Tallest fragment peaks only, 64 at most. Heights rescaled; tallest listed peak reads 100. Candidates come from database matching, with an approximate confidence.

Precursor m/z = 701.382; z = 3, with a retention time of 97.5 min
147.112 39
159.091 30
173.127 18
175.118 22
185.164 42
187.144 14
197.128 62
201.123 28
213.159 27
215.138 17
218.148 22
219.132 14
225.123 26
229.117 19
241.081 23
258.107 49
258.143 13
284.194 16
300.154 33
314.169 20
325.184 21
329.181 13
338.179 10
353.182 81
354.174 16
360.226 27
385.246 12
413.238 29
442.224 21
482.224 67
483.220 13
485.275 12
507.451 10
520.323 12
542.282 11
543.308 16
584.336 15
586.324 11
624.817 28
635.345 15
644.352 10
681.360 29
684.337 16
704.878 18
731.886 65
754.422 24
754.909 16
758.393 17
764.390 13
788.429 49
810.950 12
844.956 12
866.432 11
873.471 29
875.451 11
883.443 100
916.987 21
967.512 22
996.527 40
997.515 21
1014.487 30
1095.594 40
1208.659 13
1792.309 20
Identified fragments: y7 883.443, b3 353.182, b4 482.224, a2 197.128, y8 996.527, y9 1095.594, y1 147.112, internal VEA 300.154, internal LVEA 413.238, b2 225.123, y13 2+ 754.422, a3 325.184, y7 2+ 442.224, internal EAI 314.169, y12 2+ 704.878, internal AIV 284.194, y2-H2O 258.143
Top candidate: [Gln->pyro-Glu]-QIQELVEAIVLPMNHKEK
Reliability: 0.99
PTMs: cyclisation to pyroglutamate on the N-terminus
Chemical formula: C94H156N24O28S
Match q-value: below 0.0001
Protein match: 26S proteasome regulatory subunit 6A (PSMC3, P17980)
Protein's organism: Homo sapiens
Observed mass: 2101.124 Da
Order not fixed by the main ion series: Q1-I2, E7-I9, P12-E17

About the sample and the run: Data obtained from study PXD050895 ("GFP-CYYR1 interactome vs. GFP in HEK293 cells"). Sample source (organism): Homo sapiens. Conditions of this sample: strain: HEK293; material: cell lysate; extract: GFP-Trap affinity pull-down. Digestion was done with trypsin. MS/MS on Q Exactive HF-X, fragmentation by HCD.